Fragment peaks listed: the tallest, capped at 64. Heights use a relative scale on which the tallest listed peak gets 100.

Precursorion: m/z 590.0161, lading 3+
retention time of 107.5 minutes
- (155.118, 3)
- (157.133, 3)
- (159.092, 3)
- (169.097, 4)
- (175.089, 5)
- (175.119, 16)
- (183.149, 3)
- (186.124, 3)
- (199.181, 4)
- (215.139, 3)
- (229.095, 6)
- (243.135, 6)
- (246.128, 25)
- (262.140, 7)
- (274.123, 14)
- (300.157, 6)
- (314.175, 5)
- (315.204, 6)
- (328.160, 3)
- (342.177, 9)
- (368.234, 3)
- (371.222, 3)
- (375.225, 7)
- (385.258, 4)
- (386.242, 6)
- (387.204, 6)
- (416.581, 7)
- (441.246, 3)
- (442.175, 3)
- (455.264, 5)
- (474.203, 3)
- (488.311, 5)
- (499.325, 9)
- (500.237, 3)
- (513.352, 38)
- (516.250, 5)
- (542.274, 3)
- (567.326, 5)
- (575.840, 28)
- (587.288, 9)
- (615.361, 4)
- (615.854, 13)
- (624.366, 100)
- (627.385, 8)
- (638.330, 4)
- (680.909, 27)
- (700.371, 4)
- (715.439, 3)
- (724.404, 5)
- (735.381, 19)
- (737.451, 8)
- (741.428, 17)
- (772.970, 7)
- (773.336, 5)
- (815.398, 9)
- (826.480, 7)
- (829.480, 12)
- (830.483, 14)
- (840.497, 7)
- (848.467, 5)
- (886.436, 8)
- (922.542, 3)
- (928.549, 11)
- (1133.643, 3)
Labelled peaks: 169.097: b2-NH3, 186.124: b2, 262.140: y2, 368.234: b4-H2O, 371.222: b7++, 375.225: y3, 386.242: b4, 488.311: y4, 499.325: b5, 627.385: b6, 715.439: y6, 724.404: b7-NH3, 741.428: b7, 829.480: y7, 840.497: b8, 922.542: b9-NH3, 928.549: y8
Best candidate: KGSIIQNVVNNLIIDK, 99%
Modified residues: none
Theoretical neutral mass: 1767.0254 Da
Backbone bonds with an ion: 11 of 15
Order taken from the database: K1-G2, S3-I4, N11-L12, D15-K16

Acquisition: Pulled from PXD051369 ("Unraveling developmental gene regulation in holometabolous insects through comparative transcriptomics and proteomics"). The sample originates from Bombyx mori. Sample conditions: material: whole animal; time: egg, freshly laid (white); stage: egg. The digestion used trypsin. Measured on Orbitrap Exploris 480 (HCD).